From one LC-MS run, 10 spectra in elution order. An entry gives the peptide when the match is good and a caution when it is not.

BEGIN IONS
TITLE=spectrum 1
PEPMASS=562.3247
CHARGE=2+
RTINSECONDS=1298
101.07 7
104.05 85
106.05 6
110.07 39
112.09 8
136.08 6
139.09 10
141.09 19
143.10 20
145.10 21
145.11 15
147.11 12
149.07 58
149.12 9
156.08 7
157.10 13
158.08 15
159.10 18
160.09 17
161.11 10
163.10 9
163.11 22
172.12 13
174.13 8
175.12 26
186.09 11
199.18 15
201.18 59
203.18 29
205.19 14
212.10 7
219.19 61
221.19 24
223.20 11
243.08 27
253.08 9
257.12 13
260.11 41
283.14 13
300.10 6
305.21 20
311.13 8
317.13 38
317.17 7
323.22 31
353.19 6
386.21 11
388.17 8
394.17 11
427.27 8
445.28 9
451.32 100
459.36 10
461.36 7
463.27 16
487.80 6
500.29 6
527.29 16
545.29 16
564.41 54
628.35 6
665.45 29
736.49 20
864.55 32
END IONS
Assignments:
451.32 y1
564.41 y2
665.45 y3
736.49 y4
864.55 y6
260.11 b2
317.13 b3
388.17 b4
487.80 y7-H2O++
243.08 b2-NH3
300.10 b3-NH3
257.12 int QGA
101.07 imm. Q
104.05 imm. M
Top candidate: MQGAATIK(+304.21) 99%

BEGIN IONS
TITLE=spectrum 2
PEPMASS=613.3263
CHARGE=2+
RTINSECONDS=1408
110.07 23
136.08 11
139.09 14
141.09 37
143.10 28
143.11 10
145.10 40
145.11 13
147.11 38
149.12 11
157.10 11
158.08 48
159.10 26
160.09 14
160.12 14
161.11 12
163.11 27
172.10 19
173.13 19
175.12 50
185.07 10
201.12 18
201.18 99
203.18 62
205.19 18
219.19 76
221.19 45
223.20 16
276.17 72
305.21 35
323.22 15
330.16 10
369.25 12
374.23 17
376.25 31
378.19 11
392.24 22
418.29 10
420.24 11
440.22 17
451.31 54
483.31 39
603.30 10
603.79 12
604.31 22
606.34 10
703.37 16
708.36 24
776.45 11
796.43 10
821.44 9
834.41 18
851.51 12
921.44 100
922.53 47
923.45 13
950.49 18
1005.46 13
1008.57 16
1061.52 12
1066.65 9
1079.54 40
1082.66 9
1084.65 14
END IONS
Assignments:
175.12 y1
276.17 y2
703.37 y6
834.41 y7
392.24 b1
708.36 b4
821.44 b5
950.49 b6
604.31 parent-H2O++
Top candidate: (+304.21)-SMGQIETR 99%

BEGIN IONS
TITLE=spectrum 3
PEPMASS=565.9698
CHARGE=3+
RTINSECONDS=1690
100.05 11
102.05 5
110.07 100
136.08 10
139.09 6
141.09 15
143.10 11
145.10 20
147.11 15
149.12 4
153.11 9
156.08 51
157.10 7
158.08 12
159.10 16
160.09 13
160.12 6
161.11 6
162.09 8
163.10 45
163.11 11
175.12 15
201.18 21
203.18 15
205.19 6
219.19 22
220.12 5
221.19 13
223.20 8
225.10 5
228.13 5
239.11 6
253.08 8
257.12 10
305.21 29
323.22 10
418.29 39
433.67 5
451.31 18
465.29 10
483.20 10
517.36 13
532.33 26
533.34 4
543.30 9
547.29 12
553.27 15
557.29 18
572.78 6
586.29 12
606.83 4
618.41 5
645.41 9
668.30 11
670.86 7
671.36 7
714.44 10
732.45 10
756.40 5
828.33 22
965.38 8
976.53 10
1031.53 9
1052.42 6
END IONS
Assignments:
156.08 y1
257.12 y2
418.29 b1
517.36 b2
618.41 b3
976.53 b7
557.29 b8++
606.83 b9++
670.86 b10++
239.11 y2-H2O
102.05 imm. E
110.07 imm. H
671.36 b10++ iso1
Top candidate: (+304.21)-LVTEGGDHVQVTH 99%

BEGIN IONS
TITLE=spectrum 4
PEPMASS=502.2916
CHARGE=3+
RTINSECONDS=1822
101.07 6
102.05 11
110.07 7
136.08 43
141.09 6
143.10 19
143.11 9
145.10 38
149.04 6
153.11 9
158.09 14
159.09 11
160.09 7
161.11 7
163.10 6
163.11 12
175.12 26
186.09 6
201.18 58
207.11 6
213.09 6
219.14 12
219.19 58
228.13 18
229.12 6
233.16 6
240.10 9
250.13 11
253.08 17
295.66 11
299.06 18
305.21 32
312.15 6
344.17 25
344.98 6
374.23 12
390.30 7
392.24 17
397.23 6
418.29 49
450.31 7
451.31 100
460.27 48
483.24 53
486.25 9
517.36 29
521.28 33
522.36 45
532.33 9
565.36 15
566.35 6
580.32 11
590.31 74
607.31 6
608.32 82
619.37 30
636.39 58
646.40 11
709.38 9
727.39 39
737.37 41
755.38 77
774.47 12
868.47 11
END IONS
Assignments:
451.31 y1
522.36 y2
636.39 y3
392.24 b1
521.28 b2
608.32 b3
755.38 b4
868.47 b5
619.37 y3-NH3
590.31 b3-H2O
737.37 b4-H2O
580.32 a3
727.39 a4
102.05 imm. E
305.21 intact tag
Top candidate: (+304.21)-SESFINAK(+304.21) as its M+1 isotope 99%

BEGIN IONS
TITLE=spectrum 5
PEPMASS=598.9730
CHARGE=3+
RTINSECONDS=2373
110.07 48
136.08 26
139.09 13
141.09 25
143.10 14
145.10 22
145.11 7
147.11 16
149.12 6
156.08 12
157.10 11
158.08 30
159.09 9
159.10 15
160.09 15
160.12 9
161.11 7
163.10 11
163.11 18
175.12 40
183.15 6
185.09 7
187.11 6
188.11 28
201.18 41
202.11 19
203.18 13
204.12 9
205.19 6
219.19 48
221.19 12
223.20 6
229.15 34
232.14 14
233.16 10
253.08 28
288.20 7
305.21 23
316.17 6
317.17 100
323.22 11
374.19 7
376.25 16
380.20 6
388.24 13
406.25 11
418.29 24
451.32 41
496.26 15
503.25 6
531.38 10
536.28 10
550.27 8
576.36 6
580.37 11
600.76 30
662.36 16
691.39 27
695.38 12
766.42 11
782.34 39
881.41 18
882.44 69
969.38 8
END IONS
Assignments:
451.32 y1
695.38 y3
766.42 y4
376.25 b1
536.28 b2
782.34 b4
881.41 b5
Top candidate: (+304.21)-AC(+57.02)MDVFADEK(+304.21) as its M+1 isotope 90%

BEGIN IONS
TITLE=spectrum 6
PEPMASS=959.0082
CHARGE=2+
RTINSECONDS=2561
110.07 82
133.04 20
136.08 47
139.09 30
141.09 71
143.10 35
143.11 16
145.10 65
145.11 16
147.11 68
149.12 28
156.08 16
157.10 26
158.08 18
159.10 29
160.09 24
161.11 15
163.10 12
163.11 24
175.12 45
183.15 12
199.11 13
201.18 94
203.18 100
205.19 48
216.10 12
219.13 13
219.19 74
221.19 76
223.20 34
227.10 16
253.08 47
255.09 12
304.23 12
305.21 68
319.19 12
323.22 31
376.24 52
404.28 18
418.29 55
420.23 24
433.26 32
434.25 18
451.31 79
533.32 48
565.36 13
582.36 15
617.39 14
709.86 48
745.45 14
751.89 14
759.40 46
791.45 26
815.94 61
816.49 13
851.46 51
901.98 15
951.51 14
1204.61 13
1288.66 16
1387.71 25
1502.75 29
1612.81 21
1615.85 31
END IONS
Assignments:
451.31 y1
582.36 y2
1387.71 y9
376.24 b1
433.26 b2
305.21 intact tag
Top candidate: (+304.21)-AGPEAFSEIEMK(+304.21) 30%

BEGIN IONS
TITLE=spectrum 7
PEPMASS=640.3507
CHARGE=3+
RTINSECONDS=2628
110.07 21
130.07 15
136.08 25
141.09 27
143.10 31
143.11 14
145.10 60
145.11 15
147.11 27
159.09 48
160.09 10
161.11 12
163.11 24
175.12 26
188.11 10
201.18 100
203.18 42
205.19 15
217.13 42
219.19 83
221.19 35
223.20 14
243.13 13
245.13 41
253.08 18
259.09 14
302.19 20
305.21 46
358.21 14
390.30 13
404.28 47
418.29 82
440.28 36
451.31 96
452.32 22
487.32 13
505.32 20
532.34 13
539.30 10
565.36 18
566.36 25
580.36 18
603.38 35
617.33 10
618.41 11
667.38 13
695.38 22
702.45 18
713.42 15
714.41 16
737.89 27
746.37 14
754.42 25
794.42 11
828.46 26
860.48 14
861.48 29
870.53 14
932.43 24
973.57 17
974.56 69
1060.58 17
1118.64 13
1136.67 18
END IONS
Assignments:
175.12 y1
617.33 y5
746.37 y6
932.43 y8
404.28 b1
532.34 b2
603.38 b3
702.45 b4
870.53 b6-H2O
Top candidate: (+304.21)-VQAVVSVAN(+0.98)ELEAER 85%

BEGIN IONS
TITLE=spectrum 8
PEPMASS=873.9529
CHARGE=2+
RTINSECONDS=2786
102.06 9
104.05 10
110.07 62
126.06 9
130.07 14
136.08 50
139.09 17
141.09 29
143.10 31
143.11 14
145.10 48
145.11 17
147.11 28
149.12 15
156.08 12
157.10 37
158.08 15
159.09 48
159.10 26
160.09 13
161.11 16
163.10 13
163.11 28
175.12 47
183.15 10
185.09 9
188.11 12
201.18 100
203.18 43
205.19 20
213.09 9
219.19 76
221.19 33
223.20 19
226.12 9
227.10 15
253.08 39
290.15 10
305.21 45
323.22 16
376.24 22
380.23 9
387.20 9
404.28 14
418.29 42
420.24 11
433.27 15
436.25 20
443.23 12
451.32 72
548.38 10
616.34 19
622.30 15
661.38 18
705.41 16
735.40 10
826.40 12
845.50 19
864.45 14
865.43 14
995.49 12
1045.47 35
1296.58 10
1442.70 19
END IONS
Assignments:
451.32 y1
436.25 b1
622.30 b3
735.40 b4
864.45 b5
995.49 b6
1296.58 b8
865.43 parent-NH3++
102.06 imm. E
104.05 imm. M
159.09 imm. W
305.21 intact tag
Top candidate: (+304.21)-MGEIEMWDK(+304.21) 70%

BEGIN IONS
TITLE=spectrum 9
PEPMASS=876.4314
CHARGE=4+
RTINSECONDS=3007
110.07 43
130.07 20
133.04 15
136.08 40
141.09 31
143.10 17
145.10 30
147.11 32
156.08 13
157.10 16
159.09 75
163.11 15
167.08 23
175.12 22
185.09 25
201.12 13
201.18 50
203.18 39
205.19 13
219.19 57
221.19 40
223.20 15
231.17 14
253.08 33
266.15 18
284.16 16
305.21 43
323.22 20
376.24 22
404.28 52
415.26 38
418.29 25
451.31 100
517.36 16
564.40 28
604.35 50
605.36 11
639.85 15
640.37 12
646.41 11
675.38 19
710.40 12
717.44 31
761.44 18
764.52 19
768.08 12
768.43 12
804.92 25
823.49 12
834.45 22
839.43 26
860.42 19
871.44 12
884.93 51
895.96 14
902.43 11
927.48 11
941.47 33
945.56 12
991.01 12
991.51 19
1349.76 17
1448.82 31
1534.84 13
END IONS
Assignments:
231.17 y2
415.26 y4
717.44 b4
639.85 b10++
1349.76 b11
675.38 b11++
804.92 b14++
884.93 b15++
941.47 b16++
991.01 b17++
266.15 int PSV-H2O
284.16 int PSV
110.07 imm. H
133.04 imm. C(cam)
159.09 imm. W
991.51 b17++ iso1
Top candidate: (+304.21)-AIDIPAQGHAASGDC(+57.02)IVSGWGTTSEGGSTPSVL 90%

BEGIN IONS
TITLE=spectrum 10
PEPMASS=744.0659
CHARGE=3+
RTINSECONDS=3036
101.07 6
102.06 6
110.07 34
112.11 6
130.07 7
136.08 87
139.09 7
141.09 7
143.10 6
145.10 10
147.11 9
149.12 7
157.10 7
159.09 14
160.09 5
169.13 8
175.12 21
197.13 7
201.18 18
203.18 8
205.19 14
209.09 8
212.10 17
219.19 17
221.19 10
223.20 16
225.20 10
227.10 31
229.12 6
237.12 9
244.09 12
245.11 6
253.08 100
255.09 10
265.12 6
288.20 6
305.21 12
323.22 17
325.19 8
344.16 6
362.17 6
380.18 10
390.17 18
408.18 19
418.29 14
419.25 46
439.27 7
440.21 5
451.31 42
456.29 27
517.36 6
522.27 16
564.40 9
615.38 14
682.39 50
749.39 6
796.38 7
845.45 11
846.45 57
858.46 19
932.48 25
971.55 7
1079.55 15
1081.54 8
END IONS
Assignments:
522.27 y4
749.39 y6
846.45 y7
419.25 b1
615.38 b3
858.46 b5
971.55 b6
325.19 int PVQ
440.21 int PVQD
101.07 imm. Q
136.08 imm. Y
Top candidate: (+304.21)-NPVQDLQDAVPNLPSRY 80%

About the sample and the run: Sample origin: Penaeus vannamei. Sample details: material: hepatopancreas; treatment: white spot syndrome virus infection; time: 12 h post infection. The protease used was trypsin. Run on Q Exactive HF.